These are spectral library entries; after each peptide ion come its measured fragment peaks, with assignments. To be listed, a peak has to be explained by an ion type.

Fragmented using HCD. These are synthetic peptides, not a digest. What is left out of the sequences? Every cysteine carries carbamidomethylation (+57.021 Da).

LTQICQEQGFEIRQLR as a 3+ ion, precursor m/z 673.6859
101.071,"0.01" <imm(Q)>
120.081,"0.01" <imm(F)>
133.043,"0.02" <imm(C(cam))>
175.119,"0.03" <y1>
187.144,"0.10" <a2>
197.129,"0.08" <b2-H2O>
212.103,"0.01" <int. TQ-H2O>
214.155,"0.04" <int. QI-CO>
215.139,"0.07" <b2>
230.114,"0.06" <int. TQ>
242.150,"0.02" <int. QI>
289.097,"0.01" <int. CQ>
325.187,"0.14" <b3-H2O>
343.194,"0.09" <b3>
407.748,"0.01" <y6++>
428.286,"0.01" <a4>
456.283,"0.02" <b4>
509.794,"0.07" <y8++>
565.308,"0.01" <y9-NH3++>
573.823,"0.11" <y9++>
602.306,"0.03" <y14+++>
635.992,"0.04" <y15+++>
638.344,"0.15" <y10++>
667.685,"0.05" <prec-H2O+++>
693.372,"0.02" <y11-H2O++>
693.861,"0.06" <y11-NH3++>
702.373,"0.26" <y11++>
773.382,"0.02" <y12-H2O++>
773.877,"0.07" <y12-NH3++>
782.389,"1.00" <y12++>
830.416,"0.03" <y13-NH3++>
838.931,"0.72" <y13++>
893.962,"0.03" <y14-H2O++>
894.449,"0.16" <y14-NH3++>
902.960,"0.43" <y14++>
944.484,"0.03" <y15-H2O++>
953.484,"0.13" <y15++>
1001.546,"0.01" <y8-NH3>
Match confidence: 0.99

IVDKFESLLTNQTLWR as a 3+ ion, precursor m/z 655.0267
120.081,"0.13" <imm(F)>
175.118,"0.19" <y1>
185.165,"0.47" <a2>
213.159,"0.24" <b2>
215.139,"0.09" <int. LT>
216.097,"0.09" <int. TN>
244.129,"0.06" <int. DK>
343.194,"0.08" <y5-H2O++>
361.197,"0.38" <y2>
451.230,"0.09" <y7-NH3++>
457.755,"0.07" <b8-H2O++>
459.745,"0.10" <y7++>
474.283,"0.33" <y3>
507.282,"0.06" <y8-H2O++>
573.820,"0.11" <b10++>
575.331,"0.73" <y4>
649.018,"0.30" <prec-H2O+++>
649.357,"0.45" <prec-NH3+++>
685.380,"0.07" <y5-H2O>
686.360,"0.15" <y5-NH3>
703.385,"0.52" <y5>
732.395,"0.14" <b6>
799.417,"0.07" <y6-H2O>
800.407,"0.18" <y6-NH3>
801.411,"0.24" <b7-H2O>
817.432,"0.73" <y6>
819.424,"0.39" <b7>
867.454,"0.17" <y14-NH3++>
875.963,"0.10" <y14++>
876.457,"0.11" <y14++ iso1>
900.477,"0.08" <y7-H2O>
901.453,"0.31" <y7-NH3>
914.498,"0.18" <b8-H2O>
916.479,"0.10" <y15-H2O++>
918.479,"1.00" <y7>
932.509,"0.78" <b8>
1013.547,"0.06" <y8-H2O>
1014.544,"0.11" <y8-NH3>
1027.569,"0.07" <b9-H2O>
1031.563,"0.20" <y8>
1045.594,"0.20" <b9>
Match confidence: 0.99